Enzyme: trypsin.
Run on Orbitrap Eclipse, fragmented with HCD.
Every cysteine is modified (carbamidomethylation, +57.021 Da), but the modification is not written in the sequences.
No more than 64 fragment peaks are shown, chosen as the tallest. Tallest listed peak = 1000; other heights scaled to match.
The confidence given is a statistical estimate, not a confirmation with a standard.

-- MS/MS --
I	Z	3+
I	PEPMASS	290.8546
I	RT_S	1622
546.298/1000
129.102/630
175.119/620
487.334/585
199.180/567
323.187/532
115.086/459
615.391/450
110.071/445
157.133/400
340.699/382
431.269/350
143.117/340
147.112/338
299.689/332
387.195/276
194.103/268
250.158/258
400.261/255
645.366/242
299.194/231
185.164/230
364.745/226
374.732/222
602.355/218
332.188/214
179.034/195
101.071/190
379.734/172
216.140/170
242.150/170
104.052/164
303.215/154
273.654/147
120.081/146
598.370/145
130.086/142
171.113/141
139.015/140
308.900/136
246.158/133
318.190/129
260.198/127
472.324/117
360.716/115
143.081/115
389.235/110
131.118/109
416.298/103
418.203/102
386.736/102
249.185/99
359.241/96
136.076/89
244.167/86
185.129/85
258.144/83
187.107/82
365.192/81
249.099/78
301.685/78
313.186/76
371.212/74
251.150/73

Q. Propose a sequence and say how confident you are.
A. AALQALKR - 99%

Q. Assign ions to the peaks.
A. 175.119 y1 | 303.215 y2 | 416.298 y3 | 487.334 y4 | 244.167 y4 2+ | 615.391 y5 | 364.745 y6 2+ | 400.261 y7 2+ | 143.081 b2 | 598.370 y5-NH3 | 299.689 y5-NH3 2+ | 115.086 a2 | 313.186 ALQ internal | 101.071 immonium Q

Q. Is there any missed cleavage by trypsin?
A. n = 1; after K7.

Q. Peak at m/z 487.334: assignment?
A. m/z 487.334, ion y4, the last 4 residues (ALKR), charge 1+.

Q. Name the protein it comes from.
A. Charged multivesicular body protein 4C (Chmp4c, A0A8C2M9K1), residues 64 to 71; number of other genes with the same peptide: 3.

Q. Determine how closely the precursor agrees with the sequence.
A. The calculated m/z equals 290.8555; accordingly, the error equals -3.1 ppm.